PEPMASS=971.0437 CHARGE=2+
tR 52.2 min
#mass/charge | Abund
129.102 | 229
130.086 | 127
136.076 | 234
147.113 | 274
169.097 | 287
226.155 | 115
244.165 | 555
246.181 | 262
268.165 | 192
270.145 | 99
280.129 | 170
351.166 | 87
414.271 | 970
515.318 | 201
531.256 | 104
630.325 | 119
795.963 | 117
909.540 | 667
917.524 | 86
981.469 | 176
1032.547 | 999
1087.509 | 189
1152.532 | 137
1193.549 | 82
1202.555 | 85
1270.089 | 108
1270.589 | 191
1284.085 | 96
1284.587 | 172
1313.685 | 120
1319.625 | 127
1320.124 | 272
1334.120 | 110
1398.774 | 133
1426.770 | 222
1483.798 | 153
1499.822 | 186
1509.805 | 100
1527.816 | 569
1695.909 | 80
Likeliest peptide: (pyro)-QAPAPTVIRDPPSITPAVK
Est. probability: 0.99
Modifications: cyclisation to pyroglutamate on the N-terminus | Elemental formula: C88H145N23O26 | Bonds covered: 9 of 18 | From protein: Chromatin assembly factor 1 subunit B (CHAF1B, Q13112) | Residues: 439-457 | Measured neutral mass: 1940.073 Da | Order not shown by the fragments: Q1-P3, P5-R9, P11-S13, P16-A17
Assigned peaks:
y1	147.11
y2	246.18
y4	414.27
y5	515.32
y9	909.54
y15 2+	795.96
b3	280.13
b4	351.17
b9	917.52
b10	1032.55
b13	1313.69
b14	1426.77
b15	1527.82
b17	1695.91
y1-H2O	129.10
y1-NH3	130.09
b6-H2O	531.26
b7-H2O	630.33
b15-H2O	1509.81
a14	1398.77
a15	1499.82
internal AP	169.10
internal PAV	268.17
internal APT	270.15

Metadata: Source organism: Homo sapiens. Sample details: strain: HEK293; material: cells; extract: total proteome; method: SILAC labelling; fraction: 04. The peptides come from proteins digested with trypsin. Fragmentation by HCD.